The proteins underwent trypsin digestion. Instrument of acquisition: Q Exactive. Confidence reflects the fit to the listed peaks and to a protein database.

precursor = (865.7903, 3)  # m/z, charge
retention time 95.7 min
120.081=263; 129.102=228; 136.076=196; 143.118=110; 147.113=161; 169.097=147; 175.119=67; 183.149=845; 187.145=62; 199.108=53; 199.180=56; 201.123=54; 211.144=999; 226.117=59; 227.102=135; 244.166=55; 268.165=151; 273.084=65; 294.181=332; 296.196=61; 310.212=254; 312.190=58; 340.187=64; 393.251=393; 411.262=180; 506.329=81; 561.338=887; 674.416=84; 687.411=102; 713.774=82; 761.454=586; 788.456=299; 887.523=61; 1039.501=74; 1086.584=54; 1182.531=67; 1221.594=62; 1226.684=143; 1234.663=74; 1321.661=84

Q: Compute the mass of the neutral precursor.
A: Neutral mass = 3 × (m/z − 1.00728) = 2594.349 Da.

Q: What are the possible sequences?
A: PLVTIYTDKNESSGDTISLPAVFK, 99%

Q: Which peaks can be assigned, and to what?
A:
b2	211.144
y5	561.338
a2	183.149
y7	761.454
y3	393.251
y2	294.181
b7	788.456
imm F	120.081
b3	310.212
y1-H2O	129.102
imm Y	136.076
b4	411.262
y1	147.113
internal-PAV	268.165
internal-PA	169.097
b6	687.411
y6	674.416
b5-H2O	506.329
y12	1234.663
internal-VT	201.123

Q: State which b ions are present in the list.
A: b2, b3, b4, b6 and b7.

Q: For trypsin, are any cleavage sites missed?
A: 1 left uncut: after K9.

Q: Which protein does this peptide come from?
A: 60S ribosomal protein L4 (LOC408526, A0A7M7MUI0), residues 8 to 31.